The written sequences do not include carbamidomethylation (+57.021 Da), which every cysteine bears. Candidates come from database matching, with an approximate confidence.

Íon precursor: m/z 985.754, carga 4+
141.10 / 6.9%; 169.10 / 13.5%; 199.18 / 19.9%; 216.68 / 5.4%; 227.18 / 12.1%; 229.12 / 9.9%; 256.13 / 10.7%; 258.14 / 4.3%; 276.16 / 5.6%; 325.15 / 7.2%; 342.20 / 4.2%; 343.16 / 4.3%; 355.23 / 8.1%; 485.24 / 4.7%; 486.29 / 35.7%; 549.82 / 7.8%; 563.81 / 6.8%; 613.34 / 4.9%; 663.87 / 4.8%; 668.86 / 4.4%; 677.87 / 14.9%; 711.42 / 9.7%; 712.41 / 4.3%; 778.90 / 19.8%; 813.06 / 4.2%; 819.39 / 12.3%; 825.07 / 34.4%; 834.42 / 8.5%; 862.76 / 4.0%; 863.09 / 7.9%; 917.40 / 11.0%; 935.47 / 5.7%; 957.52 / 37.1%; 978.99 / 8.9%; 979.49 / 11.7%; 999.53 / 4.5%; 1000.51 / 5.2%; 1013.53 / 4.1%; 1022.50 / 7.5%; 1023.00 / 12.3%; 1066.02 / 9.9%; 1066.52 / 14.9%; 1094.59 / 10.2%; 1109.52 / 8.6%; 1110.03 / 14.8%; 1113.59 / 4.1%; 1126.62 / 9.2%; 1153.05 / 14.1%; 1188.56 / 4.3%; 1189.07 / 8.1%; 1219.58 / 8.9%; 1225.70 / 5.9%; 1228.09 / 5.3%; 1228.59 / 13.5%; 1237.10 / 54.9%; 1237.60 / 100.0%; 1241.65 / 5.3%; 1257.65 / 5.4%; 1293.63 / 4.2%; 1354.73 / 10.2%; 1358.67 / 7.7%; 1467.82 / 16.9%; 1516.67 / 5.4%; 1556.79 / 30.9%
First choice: LIQNK(+114.04)STGGLVELPASSSSSNAQPTTYHPSSSLPIEK [confident]
Formula: C169H275N47O61
Calculated monoisotopic mass: 3938.9862 Da
Cleavages seen: 20 of 36
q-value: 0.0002
Source protein: Cytoplasmic Zn-finger protein BRAP2 (BRCA1 associated protein) (A0A0F7SSY1)
Observed mass: 3938.987 Da
Fragment assignments:
141.10 / 6.9% <internal-PA-28>; 169.10 / 13.5% <internal-PA>; 199.18 / 19.9% <a2>; 216.68 / 5.4% <?>; 227.18 / 12.1% <b2>; 229.12 / 9.9% <internal-VE>; 256.13 / 10.7% <internal-PAS>; 258.14 / 4.3% <y2-18>; 276.16 / 5.6% <y2>; 325.15 / 7.2% <?>; 342.20 / 4.2% <internal-LVE>; 343.16 / 4.3% <internal-PASS>; 355.23 / 8.1% <b3>; 485.24 / 4.7% <internal-QNK(+114.04)>; 486.29 / 35.7% <y4>; 549.82 / 7.8% <?>; 563.81 / 6.8% <b10^2>; 613.34 / 4.9% <b11^2>; 663.87 / 4.8% <?>; 668.86 / 4.4% <b12-18^2>; 677.87 / 14.9% <b12^2>; 711.42 / 9.7% <b5>; 712.41 / 4.3% <?>; 778.90 / 19.8% <y14^2>; 813.06 / 4.2% <?>; 819.39 / 12.3% <?>; 825.07 / 34.4% <y24^3>; 834.42 / 8.5% <y15-17^2>; 862.76 / 4.0% <y25^3>; 863.09 / 7.9% <y25^3 isotope>; 917.40 / 11.0% <?>; 935.47 / 5.7% <y17^2>; 957.52 / 37.1% <y9>; 978.99 / 8.9% <y18^2>; 979.49 / 11.7% <y18^2 isotope>; 999.53 / 4.5% <?>; 1000.51 / 5.2% <?>; 1013.53 / 4.1% <b9>; 1022.50 / 7.5% <y19^2>; 1023.00 / 12.3% <y19^2 isotope>; 1066.02 / 9.9% <y20^2>; 1066.52 / 14.9% <y20^2 isotope>; 1094.59 / 10.2% <y10>; 1109.52 / 8.6% <?>; 1110.03 / 14.8% <?>; 1113.59 / 4.1% <?>; 1126.62 / 9.2% <b10>; 1153.05 / 14.1% <y22^2>; 1188.56 / 4.3% <y23^2>; 1189.07 / 8.1% <y23^2 isotope>; 1219.58 / 8.9% <?>; 1225.70 / 5.9% <b11>; 1228.09 / 5.3% <y24-18^2>; 1228.59 / 13.5% <y24-17^2>; 1237.10 / 54.9% <y24^2>; 1237.60 / 100.0% <y24^2 isotope>; 1241.65 / 5.3% <?>; 1257.65 / 5.4% <y11>; 1293.63 / 4.2% <y25^2>; 1354.73 / 10.2% <b12>; 1358.67 / 7.7% <?>; 1467.82 / 16.9% <b13>; 1516.67 / 5.4% <?>; 1556.79 / 30.9% <y14>

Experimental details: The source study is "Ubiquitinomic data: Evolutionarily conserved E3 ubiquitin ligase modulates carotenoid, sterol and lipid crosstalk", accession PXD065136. Sample from Phaffia rhodozyma. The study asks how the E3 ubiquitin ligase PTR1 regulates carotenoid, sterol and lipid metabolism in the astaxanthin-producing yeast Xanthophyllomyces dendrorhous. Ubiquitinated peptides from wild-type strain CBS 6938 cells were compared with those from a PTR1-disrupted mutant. The sample: strain: CBS 6938; genotype: wild type; material: cells; time: 12 h culture; extract: K-ε-GG ubiquitin remnant peptide enrichment. Protein cleavage by trypsin. The spectra come from Q Exactive HF-X, and fragmentation was by HCD.